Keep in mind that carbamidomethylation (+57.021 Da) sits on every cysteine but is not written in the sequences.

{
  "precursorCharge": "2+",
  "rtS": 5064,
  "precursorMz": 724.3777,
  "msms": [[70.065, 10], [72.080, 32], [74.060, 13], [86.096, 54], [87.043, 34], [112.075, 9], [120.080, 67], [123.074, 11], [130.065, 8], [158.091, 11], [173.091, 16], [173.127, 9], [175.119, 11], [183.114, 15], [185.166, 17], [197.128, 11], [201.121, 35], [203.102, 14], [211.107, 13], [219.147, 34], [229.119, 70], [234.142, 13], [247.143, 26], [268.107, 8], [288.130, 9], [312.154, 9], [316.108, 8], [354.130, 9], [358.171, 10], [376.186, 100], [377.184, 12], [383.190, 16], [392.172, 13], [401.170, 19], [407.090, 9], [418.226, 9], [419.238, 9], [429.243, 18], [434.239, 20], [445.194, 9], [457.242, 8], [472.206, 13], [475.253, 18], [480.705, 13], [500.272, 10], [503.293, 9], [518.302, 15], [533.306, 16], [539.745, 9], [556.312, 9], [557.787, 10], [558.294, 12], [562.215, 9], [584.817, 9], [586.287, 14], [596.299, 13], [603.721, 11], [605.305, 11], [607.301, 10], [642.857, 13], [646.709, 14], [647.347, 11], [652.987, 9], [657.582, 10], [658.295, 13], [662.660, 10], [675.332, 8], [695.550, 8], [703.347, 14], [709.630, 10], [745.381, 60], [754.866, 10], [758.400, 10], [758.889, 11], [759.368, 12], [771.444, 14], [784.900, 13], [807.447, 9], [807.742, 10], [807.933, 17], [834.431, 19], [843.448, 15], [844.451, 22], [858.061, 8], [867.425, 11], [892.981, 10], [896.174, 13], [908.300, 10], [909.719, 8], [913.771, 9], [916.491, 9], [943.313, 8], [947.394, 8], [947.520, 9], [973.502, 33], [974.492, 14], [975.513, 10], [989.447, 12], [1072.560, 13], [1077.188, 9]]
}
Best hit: EVFVEVPDVTWK
Reliability: 99%
Runners-up: none
Modifications: none | Molecular formula: C69H102N14O20 | Theoretical neutral mass: 1446.7395 Da | Matched intensity: 36% | Cleavages seen: 7 of 11 | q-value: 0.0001 | Taxon: Haloferax mediterranei | Order not fixed by the main ion series: E1-V2, P7-D8, T10-K12
Ions assigned:
70.065: immonium P
72.080: immonium V
74.060: immonium T
120.080: immonium F
201.121: a2
211.107: b2-18
229.119: b2
312.154: internal-VPD
358.171: b3-18
376.186: b3
434.239: y3
457.242: b4-18
475.253: b4
533.306: y4
586.287: b5-18
745.381: y6
844.451: y7
973.502: y8
1072.560: y9

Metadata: Species sampled: Haloferax mediterranei ATCC 33500. Recorded for this sample: strain: R-4 (ATCC 33500); material: membrane fraction (detergent micelles); genotype: wild type; treatment: anaerobic with 50 mM nitrate (denitrifying); time: 6 days anaerobic incubation; medium: 20% salt water with 0.5% yeast extract; extract: Triton X-100 solubilised membrane proteins; method: reversed-phase peptide LC, positive ESI QTOF, Auto MS/MS. Digested with trypsin. Spectra were acquired by CID fragmentation.